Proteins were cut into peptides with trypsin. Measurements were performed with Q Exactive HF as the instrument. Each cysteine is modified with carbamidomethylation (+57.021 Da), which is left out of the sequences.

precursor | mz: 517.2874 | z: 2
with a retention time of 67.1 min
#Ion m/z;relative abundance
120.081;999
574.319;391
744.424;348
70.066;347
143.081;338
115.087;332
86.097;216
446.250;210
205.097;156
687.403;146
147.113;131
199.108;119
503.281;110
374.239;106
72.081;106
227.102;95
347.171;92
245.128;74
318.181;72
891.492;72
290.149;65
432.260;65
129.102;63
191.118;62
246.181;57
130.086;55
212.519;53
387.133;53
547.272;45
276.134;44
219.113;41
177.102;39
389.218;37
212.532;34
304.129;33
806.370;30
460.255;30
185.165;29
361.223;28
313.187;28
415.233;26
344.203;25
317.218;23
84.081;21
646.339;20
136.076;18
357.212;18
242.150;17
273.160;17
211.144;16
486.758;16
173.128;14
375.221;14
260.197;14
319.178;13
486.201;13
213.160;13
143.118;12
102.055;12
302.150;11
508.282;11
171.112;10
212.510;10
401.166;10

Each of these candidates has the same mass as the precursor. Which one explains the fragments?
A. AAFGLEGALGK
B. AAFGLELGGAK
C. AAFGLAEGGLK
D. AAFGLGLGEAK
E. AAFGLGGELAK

(C)
Matching the b and y ions to the spectrum gives 12 for A, 11 for B, 15 for C, 11 for D and 11 for E.

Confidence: 99%
Explained peaks:
84.081 → Imm-K-NH3
86.097 → Imm-L/I
102.055 → Imm-E
115.087 → a2
120.081 → Imm-F
129.102 → y1-H2O
130.086 → y1-NH3
143.081 → b2
143.118 → int. GL-CO
147.113 → y1
171.112 → int. GL
177.102 → int. FG-CO
191.118 → int. AF-CO
205.097 → int. FG
219.113 → int. AF
242.150 → int. GLA
260.197 → y2
276.134 → int. AFG
290.149 → b3
317.218 → y3
318.181 → int. FGL
319.178 → a4
344.203 → y7++
347.171 → b4
357.212 → y4-NH3
374.239 → y4
389.218 → int. AFGL
432.260 → a5
446.250 → y9++
460.255 → b5
503.281 → y5
508.282 → precursor-H2O++
574.319 → y6
687.403 → y7
744.424 → y8
891.492 → y9